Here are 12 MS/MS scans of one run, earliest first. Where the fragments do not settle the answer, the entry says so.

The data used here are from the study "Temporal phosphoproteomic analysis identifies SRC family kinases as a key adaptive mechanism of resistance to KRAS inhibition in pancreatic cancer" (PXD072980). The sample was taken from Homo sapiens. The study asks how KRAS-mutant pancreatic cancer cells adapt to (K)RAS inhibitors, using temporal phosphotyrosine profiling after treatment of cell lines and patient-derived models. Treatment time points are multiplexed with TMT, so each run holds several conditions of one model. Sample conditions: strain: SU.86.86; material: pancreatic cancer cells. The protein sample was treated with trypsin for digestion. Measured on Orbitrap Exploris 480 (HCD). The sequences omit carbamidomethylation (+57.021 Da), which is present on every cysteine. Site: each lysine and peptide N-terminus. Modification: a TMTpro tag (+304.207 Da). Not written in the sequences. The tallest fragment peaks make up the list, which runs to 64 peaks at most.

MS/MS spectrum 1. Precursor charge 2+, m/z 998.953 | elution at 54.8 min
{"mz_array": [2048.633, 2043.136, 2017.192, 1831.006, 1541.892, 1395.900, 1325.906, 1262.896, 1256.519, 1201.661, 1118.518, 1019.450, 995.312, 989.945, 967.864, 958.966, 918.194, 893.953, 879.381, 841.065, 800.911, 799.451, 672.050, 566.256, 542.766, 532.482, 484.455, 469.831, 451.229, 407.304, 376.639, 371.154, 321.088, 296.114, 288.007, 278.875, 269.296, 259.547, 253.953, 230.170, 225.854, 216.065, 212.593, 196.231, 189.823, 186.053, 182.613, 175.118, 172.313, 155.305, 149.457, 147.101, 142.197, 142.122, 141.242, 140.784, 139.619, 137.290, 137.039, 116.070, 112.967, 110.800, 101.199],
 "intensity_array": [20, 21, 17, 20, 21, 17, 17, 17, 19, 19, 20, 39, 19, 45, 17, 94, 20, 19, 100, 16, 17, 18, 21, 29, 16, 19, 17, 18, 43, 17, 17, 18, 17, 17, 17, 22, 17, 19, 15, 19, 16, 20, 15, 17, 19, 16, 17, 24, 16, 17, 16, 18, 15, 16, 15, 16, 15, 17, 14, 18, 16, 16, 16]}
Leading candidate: TQY[Phospho]NQVPSEDFER (very likely)
Assigned peaks: 175.12 = y1 | 451.23 = y3 | 566.26 = y4 | 879.38 = y7 | 989.95 = precursor-H2O 2+ | 1019.45 = b5 | 1118.52 = b6

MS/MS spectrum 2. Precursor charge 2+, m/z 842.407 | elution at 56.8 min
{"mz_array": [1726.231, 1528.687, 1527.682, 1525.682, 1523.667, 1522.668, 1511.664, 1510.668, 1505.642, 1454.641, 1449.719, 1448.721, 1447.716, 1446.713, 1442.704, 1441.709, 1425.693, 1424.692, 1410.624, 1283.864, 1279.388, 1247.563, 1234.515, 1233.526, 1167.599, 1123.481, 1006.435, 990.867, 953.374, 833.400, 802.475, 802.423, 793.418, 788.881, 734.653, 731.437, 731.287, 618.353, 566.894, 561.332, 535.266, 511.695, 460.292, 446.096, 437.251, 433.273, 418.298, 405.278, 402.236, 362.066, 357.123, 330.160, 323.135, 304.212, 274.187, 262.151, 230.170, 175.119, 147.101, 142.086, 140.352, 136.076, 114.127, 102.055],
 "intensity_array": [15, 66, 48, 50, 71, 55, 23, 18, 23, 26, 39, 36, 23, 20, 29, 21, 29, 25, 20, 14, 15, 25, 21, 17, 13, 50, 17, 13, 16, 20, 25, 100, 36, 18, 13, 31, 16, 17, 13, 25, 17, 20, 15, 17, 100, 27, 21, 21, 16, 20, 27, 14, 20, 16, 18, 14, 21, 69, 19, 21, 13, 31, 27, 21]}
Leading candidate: QQGLASY[Phospho]DYVR (near certain)
Assigned peaks: 136.08 = imm Y | 175.12 = y1 | 274.19 = y2 | 405.28 = a1 | 433.27 = b1 | 437.25 = y3 | 446.10 = internal SY[Phospho]D | 561.33 = b2 | 618.35 = b3 | 731.44 = b4 | 793.42 = precursor-H3PO4 2+ | 802.48 = b5 | 833.40 = precursor-H2O 2+ | 953.37 = y7 | 1123.48 = y9 | 1233.53 = y10-H2O | 1234.52 = y10-NH3 | 1247.56 = b8 | 1410.62 = b9

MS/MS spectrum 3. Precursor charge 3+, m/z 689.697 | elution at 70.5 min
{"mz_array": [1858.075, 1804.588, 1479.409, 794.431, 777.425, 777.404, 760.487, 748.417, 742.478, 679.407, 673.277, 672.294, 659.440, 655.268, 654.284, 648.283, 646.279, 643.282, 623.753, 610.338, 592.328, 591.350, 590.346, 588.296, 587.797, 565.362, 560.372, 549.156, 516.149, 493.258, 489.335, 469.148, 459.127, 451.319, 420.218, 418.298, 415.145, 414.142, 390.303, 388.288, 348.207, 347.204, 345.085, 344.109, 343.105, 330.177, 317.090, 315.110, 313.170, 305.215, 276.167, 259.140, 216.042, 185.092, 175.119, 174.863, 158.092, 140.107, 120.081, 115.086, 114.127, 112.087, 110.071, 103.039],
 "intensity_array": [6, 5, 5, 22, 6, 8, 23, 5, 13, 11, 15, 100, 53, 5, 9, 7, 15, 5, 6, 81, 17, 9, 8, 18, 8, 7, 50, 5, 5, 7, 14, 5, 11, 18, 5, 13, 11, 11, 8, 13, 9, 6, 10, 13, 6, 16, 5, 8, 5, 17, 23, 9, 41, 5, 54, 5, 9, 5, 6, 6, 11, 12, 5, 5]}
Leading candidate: LAAVTY[Phospho]NGVDNNK (near certain)
Assigned peaks: 216.04 = imm Y(ph) | 305.22 = tag ion | 390.30 = a1 | 418.30 = b1 | 451.32 = y1 | 459.13 = internal TY[Phospho]N | 489.34 = b2 | 516.15 = internal TY[Phospho]NG | 560.37 = b3 | 565.36 = y2 | 659.44 = b4 | 679.41 = y3 | 742.48 = b5-H2O | 760.49 = b5 | 777.40 = y4-NH3 | 794.43 = y4

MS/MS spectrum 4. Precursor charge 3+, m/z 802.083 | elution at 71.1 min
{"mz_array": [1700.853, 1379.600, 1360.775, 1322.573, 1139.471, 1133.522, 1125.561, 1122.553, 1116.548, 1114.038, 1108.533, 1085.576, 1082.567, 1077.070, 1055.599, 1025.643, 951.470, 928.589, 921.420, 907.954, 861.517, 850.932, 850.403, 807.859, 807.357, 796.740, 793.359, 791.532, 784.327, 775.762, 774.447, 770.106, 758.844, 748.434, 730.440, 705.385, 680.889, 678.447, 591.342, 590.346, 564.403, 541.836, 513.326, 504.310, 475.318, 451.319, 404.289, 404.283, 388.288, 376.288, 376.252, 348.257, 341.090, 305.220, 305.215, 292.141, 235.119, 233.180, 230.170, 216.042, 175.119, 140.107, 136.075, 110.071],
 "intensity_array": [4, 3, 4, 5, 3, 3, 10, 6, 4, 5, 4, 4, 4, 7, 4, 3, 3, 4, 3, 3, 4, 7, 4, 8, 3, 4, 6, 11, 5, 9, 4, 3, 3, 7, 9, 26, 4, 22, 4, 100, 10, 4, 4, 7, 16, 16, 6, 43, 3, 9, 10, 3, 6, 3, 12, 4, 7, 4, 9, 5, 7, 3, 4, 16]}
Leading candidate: AQSNPY[Phospho]YNGPHLNLK (toss-up) / AQSNPYY[Phospho]NGPHLNLK (toss-up)
Assigned peaks (first sequence): 110.07 = imm H | 136.08 = imm Y | 216.04 = imm Y(ph) | 235.12 = internal PH | 292.14 = internal GPH | 305.22 = tag ion | 341.09 = internal PY[Phospho] | 348.26 = a1 | 376.25 = b1 | 451.32 = y1 | 504.31 = b2 | 513.33 = y6 2+ | 541.84 = y7 2+ | 564.40 = y2 | 590.35 = y8-NH3 2+ | 591.34 = b3 | 678.45 = y3 | 705.39 = b4 | 791.53 = y4 | 807.36 = b11 2+ | 928.59 = y5 | 1025.64 = y6 | 1322.57 = b8 | 1379.60 = b9

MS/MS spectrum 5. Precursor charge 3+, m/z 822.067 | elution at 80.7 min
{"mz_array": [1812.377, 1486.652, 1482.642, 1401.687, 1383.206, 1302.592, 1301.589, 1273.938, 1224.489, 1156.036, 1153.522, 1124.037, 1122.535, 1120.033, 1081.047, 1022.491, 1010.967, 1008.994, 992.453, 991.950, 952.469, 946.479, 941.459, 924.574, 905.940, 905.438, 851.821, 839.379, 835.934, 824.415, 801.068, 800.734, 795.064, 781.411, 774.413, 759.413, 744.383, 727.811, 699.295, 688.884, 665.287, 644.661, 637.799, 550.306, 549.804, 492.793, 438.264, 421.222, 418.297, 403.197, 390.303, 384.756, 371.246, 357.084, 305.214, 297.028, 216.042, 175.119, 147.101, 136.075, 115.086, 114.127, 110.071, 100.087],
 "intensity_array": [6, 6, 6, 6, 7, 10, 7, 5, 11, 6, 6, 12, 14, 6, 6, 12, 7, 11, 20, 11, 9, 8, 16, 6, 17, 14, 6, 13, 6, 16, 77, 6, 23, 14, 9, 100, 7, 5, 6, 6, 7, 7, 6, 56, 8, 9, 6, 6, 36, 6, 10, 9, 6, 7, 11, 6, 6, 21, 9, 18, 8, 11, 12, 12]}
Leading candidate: LPPRSEDIYADPAAY[Phospho]VM[Oxidation]R (toss-up) / LPPRSEDIY[Phospho]ADPAAYVM[Oxidation]R (toss-up)
Assigned peaks (first sequence): 136.08 = imm Y | 175.12 = y1 | 216.04 = imm Y(ph) | 305.21 = tag ion | 384.76 = b4 2+ | 390.30 = a1 | 418.30 = b1 | 421.22 = y3 | 492.79 = b6 2+ | 550.31 = b7 2+ | 781.41 = b11 2+ | 800.73 = precursor-CH4SO 3+ | 839.38 = y7-CH4SO | 1022.49 = b15 2+ | 1301.59 = y11-CH4SO | 1302.59 = y11-CH4SO iso1

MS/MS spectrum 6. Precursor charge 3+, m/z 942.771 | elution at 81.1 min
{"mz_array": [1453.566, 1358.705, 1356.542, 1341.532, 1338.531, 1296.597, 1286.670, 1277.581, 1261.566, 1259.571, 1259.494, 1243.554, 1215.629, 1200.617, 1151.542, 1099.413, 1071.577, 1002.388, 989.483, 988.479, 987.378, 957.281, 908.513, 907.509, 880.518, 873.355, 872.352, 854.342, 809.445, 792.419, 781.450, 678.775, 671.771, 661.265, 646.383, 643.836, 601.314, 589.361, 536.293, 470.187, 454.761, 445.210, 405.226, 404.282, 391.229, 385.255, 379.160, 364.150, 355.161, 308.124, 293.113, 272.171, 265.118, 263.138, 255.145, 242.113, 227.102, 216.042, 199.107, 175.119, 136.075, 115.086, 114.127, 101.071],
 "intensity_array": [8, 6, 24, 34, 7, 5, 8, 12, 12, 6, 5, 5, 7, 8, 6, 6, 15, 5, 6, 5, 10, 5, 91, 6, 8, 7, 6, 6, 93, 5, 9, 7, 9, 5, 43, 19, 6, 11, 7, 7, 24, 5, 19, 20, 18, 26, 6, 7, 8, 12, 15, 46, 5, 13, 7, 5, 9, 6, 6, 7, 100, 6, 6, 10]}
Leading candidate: LCSEPCNRPPCY[Phospho]VPCTK (long shot) / LCS[Phospho]EPCNRPPCYVPCTK (long shot)
Assigned peaks (first sequence): 136.08 = imm Y | 216.04 = imm Y(ph) | 405.23 = y4 2+ | 454.76 = y5 2+ | 792.42 = y4-NH3 | 809.45 = y4 | 908.51 = y5 | 1151.54 = y6

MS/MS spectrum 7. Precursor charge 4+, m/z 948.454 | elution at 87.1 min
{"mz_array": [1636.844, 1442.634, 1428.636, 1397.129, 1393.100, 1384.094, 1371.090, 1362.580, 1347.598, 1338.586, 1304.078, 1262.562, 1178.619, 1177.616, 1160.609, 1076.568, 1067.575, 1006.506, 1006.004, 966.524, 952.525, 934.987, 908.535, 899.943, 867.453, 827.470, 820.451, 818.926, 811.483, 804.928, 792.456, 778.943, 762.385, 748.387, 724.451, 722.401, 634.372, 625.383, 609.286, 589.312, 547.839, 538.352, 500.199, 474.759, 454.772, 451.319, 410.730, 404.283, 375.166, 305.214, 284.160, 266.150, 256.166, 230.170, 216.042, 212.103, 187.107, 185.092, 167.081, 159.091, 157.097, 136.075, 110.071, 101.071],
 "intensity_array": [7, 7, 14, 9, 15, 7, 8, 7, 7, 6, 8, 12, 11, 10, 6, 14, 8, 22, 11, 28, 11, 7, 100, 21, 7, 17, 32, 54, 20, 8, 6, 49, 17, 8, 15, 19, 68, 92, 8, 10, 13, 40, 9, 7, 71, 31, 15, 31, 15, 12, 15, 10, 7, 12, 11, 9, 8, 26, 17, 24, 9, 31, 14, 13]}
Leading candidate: VTEWQQTY[Phospho]TYDSGIHSGANTCVPSVSSK (long shot) / VTEWQQTYTY[Phospho]DSGIHSGANTCVPSVSSK (long shot) / VTEWQQTYT[Phospho]YDSGIHSGANTCVPSVSSK (long shot) / VTEWQQTYTYDSGIHSGANT[Phospho]CVPSVSSK (long shot)
Assigned peaks (first sequence): 101.07 = imm Q | 110.07 = imm H | 136.08 = imm Y | 157.10 = internal PS-CO | 159.09 = imm W | 167.08 = internal PS-H2O | 185.09 = internal PS | 187.11 = internal SV | 216.04 = imm Y(ph) | 266.15 = internal VPS-H2O | 284.16 = internal VPS | 305.21 = tag ion | 404.28 = b1 | 451.32 = y1 | 454.77 = y6 2+ | 538.35 = y2 | 625.38 = y3 | 634.37 = b3 | 724.45 = y4 | 792.46 = a4 | 811.48 = y5 | 820.45 = b4 | 908.54 = y6 | 1076.57 = b6 | 1177.62 = b7 | 1178.62 = b7 iso1 | 1304.08 = b20-NH3 2+ | 1384.09 = b21-NH3 2+

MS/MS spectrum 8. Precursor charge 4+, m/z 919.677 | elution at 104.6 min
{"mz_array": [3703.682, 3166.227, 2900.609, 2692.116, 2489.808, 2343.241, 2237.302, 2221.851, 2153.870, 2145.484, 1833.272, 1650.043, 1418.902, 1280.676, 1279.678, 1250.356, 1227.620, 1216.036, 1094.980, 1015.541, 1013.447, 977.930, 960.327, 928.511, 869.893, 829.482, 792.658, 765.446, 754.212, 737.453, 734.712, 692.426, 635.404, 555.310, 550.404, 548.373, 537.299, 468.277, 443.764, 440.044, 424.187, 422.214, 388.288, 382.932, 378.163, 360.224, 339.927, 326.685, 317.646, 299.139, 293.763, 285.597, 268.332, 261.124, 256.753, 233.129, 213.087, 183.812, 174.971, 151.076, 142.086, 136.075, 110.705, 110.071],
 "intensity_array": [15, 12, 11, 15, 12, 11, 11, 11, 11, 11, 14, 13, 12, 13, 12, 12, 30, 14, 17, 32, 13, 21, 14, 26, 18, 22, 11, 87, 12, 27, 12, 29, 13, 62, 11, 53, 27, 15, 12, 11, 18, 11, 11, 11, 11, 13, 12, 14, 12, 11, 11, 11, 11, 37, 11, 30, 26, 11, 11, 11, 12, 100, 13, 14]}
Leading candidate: YSPIYSPDPYYASESEY[Phospho]WTYHGSPK (very likely) / YSPIYSPDPYYASESEYWTY[Phospho]HGSPK (long shot)
Assigned peaks (first sequence): 110.07 = imm H | 136.08 = imm Y | 213.09 = internal PD | 233.13 = internal PY-CO | 261.12 = internal PY | 424.19 = internal PYY | 468.28 = b1 | 537.30 = b2-H2O | 548.37 = y2 | 555.31 = b2 | 635.40 = y3 | 692.43 = y4 | 737.45 = a4 | 765.45 = b4 | 829.48 = y5 | 869.89 = y11 2+ | 928.51 = b5 | 977.93 = y13 2+ | 1013.45 = y14 2+ | 1015.54 = b6 | 1094.98 = y15 2+ | 1216.04 = y17-H2O 2+ | 1227.62 = b8 | 1279.68 = y8 | 1280.68 = y8 iso1

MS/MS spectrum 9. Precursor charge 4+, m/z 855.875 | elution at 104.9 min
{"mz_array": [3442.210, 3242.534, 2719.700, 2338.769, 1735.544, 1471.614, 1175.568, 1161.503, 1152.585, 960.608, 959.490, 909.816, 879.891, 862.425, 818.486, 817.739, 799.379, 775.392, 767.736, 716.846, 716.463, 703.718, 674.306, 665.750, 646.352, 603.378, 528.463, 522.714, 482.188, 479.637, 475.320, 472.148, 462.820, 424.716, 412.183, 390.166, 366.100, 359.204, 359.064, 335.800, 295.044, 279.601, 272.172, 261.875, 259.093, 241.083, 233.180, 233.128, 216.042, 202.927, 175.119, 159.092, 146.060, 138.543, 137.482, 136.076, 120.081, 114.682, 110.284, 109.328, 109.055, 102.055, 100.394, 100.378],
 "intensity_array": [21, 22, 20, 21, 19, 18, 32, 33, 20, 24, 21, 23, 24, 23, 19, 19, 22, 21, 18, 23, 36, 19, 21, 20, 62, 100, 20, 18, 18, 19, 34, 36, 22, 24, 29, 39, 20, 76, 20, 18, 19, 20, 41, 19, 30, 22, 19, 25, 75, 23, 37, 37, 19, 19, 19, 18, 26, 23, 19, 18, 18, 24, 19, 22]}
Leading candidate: GIQLY[Phospho]DTPYEPEGQSVDS[Phospho]DSESTVSPR (likely) / GIQLY[Phospho]DTPY[Phospho]EPEGQSVDSDSESTVSPR (long shot) / GIQLY[Phospho]DTPYEPEGQS[Phospho]VDSDSESTVSPR (long shot)
Assigned peaks (first sequence): 102.06 = imm E | 136.08 = imm Y | 175.12 = y1 | 216.04 = imm Y(ph) | 272.17 = y2 | 359.20 = y3 | 390.17 = internal PYE | 412.18 = internal PEGQ | 472.15 = internal LY[Phospho]D | 475.32 = b2 | 603.38 = b3 | 646.35 = y6 | 674.31 = y13-H3PO4 2+ | 716.46 = b4 | 775.39 = y7 | 862.43 = y8 | 879.89 = y17-H3PO4 2+ | 959.49 = b5 | 1161.50 = y11-H3PO4 | 1175.57 = b7

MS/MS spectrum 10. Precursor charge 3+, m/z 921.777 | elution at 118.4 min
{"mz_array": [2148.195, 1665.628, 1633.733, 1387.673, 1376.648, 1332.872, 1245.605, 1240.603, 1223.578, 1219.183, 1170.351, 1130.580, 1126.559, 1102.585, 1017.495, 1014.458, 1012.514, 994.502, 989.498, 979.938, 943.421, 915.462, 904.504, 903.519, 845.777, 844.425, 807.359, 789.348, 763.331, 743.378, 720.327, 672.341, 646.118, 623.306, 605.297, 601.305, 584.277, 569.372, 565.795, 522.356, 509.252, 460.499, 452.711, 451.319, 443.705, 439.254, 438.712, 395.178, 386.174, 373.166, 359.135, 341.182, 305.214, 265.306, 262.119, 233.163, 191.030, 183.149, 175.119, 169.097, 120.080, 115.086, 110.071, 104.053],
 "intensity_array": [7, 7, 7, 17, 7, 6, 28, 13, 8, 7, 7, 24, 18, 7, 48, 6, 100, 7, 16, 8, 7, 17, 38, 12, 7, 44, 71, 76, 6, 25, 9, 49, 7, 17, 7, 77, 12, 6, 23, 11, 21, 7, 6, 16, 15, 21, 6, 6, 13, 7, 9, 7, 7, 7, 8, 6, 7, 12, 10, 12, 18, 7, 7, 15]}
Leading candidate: AY[Phospho]TSPLIDMFNNPATAAPNSQR (near certain)
Assigned peaks: 104.05 = imm M | 120.08 = imm F | 169.10 = internal PA | 175.12 = y1 | 262.12 = internal FN | 305.21 = tag ion | 341.18 = internal PATA | 439.25 = internal PLID | 584.28 = y5-NH3 | 601.31 = y5 | 672.34 = y6 | 720.33 = b3 | 743.38 = y7 | 789.35 = b4-H2O | 807.36 = b4 | 844.43 = y8 | 915.46 = y9 | 989.50 = a6 | 994.50 = y10-H2O | 1012.51 = y10 | 1017.50 = b6 | 1102.59 = a7 | 1126.56 = y11 | 1130.58 = b7 | 1223.58 = y12-NH3 | 1240.60 = y12 | 1245.61 = b8 | 1376.65 = b9 | 1387.67 = y13 | 1633.73 = y15

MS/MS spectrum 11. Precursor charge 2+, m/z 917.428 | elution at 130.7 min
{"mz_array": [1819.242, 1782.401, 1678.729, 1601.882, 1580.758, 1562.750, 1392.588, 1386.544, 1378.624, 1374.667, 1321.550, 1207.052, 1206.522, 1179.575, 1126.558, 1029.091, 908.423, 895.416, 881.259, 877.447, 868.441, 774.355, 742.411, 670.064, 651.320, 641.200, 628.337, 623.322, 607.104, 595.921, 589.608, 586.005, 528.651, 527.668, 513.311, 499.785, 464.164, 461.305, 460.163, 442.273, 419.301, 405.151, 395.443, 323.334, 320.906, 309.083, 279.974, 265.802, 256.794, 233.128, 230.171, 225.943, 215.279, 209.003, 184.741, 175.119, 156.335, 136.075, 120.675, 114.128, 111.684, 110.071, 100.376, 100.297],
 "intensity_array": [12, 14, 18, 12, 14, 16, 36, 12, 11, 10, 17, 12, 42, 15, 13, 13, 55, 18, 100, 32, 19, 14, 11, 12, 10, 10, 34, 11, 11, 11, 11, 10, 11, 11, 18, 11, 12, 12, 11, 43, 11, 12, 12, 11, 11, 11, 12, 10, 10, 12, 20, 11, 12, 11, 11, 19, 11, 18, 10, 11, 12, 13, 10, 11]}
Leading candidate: HADAEMTGY[Phospho]VVTR (very likely)
Assigned peaks: 110.07 = imm H | 136.08 = imm Y | 175.12 = y1 | 442.27 = b1 | 513.31 = b2 | 628.34 = b3 | 774.36 = y6 | 868.44 = precursor-H3PO4 2+ | 908.42 = precursor-H2O 2+ | 1206.52 = y10 | 1321.55 = y11 | 1392.59 = y12

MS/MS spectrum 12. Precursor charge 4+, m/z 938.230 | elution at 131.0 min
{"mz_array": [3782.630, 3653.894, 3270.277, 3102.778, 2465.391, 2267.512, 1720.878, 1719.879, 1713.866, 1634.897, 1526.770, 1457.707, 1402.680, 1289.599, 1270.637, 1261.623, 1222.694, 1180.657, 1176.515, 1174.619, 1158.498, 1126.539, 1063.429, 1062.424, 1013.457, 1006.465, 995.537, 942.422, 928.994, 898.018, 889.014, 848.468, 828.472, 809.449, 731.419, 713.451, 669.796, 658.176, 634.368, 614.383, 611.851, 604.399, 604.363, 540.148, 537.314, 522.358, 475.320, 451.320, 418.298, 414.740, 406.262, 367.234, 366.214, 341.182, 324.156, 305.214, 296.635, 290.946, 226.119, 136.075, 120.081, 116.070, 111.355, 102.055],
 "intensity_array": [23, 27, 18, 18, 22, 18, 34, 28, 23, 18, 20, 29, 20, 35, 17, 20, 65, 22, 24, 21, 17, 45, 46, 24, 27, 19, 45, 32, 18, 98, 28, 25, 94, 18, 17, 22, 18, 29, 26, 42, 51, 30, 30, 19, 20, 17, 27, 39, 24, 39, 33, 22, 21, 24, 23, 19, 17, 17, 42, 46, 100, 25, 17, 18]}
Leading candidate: TPSDY[Phospho]DLLIPPLGEDAFDALPPSLPPPPPPAR (very likely)
Assigned peaks: 102.06 = imm E | 120.08 = imm F | 136.08 = imm Y | 305.21 = tag ion | 366.21 = y7 2+ | 406.26 = b1 | 414.74 = y8 2+ | 475.32 = a2 | 537.31 = y5 | 611.85 = y12 2+ | 634.37 = y6 | 658.18 = internal PSDY[Phospho]D | 731.42 = y7 | 828.47 = y8 | 1063.43 = b6 | 1158.50 = b7-H2O | 1174.62 = y23 2+ | 1176.52 = b7 | 1222.69 = y12 | 1289.60 = b8 | 1402.68 = b9